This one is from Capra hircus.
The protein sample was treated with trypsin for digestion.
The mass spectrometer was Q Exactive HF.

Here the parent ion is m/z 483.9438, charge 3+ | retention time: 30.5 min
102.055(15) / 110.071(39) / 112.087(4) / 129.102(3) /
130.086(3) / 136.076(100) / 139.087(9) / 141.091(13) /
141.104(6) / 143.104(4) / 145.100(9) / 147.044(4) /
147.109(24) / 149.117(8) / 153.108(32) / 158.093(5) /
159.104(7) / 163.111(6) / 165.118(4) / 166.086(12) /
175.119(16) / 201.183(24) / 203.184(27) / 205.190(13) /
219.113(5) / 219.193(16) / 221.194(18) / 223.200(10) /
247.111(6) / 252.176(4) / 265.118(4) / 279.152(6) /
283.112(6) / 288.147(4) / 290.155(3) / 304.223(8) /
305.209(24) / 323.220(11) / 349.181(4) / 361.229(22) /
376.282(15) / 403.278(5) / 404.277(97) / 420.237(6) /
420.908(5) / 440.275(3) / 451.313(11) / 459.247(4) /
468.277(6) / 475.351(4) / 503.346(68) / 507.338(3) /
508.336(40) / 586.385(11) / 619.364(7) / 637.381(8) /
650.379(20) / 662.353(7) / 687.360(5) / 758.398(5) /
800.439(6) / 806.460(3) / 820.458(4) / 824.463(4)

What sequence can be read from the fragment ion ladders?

Neutral mass 1448.810 Da (precursor m/z 483.9438, 3+).

y series, C-terminal residue first, counted from water plus a proton (19.018):
y1 451.313: +432.295 = K(+304.21)
y2 508.336: +57.023 = G
y3 637.381: +129.045 = E
y4 800.439: +163.058 = Y
Last y ion to MH+: 649.38 = unidentified residues

The b ions, taken from the N-terminus, build up from a proton (1.007):
b1 404.277: +403.270 = V with the terminal +304.21
b2 503.346: +99.069 = V
b3 650.379: +147.033 = M(+15.99)

Spectrum assigned to (itraq8)-VVM(ox)YEGK(itraq8) (calc. 1448.816 Da).

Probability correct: 99%
What each peak is: 102.06 imm(E), 136.08 imm(Y), 219.11 VM(ox)-CO internal, 247.11 VM(ox) internal, 305.21 intact tag, 376.28 a1, 404.28 b1, 451.31 y1, 475.35 a2, 503.35 b2, 508.34 y2, 586.39 b3-CH4SO, 619.36 y3-H2O, 637.38 y3, 650.38 b3, 800.44 y4